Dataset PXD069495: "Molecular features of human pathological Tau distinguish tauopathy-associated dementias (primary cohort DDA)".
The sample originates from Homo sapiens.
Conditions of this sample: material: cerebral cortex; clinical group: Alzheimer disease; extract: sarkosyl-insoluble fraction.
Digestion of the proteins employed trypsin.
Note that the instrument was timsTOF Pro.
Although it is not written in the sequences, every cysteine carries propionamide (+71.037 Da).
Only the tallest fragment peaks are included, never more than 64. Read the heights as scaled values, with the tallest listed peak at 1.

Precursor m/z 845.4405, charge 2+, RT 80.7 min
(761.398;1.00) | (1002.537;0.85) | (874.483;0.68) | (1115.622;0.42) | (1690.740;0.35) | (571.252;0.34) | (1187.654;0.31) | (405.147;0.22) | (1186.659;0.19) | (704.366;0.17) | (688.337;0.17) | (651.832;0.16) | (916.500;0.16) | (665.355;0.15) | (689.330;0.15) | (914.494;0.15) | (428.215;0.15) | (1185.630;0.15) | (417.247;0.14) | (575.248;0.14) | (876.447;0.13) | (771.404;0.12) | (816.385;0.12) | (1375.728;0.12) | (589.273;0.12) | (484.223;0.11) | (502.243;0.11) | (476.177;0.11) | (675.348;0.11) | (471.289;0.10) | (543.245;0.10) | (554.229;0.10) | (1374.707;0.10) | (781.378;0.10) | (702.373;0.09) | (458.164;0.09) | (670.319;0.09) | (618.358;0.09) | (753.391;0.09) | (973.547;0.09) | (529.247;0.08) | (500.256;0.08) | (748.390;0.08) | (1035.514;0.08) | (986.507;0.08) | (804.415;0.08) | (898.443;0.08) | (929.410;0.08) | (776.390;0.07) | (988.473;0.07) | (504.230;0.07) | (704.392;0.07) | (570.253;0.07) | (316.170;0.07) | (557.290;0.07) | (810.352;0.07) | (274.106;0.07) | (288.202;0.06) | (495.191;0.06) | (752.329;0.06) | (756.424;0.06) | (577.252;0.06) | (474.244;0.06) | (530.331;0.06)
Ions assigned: 288.202 (y2 +LR), 417.247 (y3 +E), 530.331 (y4 +L), 704.366 (y5 +C), 761.398 (y6 +G), 874.483 (y7 +L), 1002.537 (y8 +Q), 1115.622 (y9 +L), 1186.659 (y10 +A), 1374.707 (y12 +GM), 575.248 (b6), 688.337 (b7 +L), 816.385 (b8 +Q), 986.507 (b10 +LG), 670.319 (b7-18), 316.170 (internal MAL)
What it could be:
1. VSEGMALQLGCLELR, 99%
PTMs: only the fixed ones; Chemical formula: C71H124N20O23S2; Theoretical neutral mass: 1688.8590 Da; Precursor error: +4.4 ppm; Backbone bonds with an ion: 10 of 14; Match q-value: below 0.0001; Protein match: Protein-tyrosine kinase 2-beta (PTK2B, Q14289); Location: 170-184; Species: Homo sapiens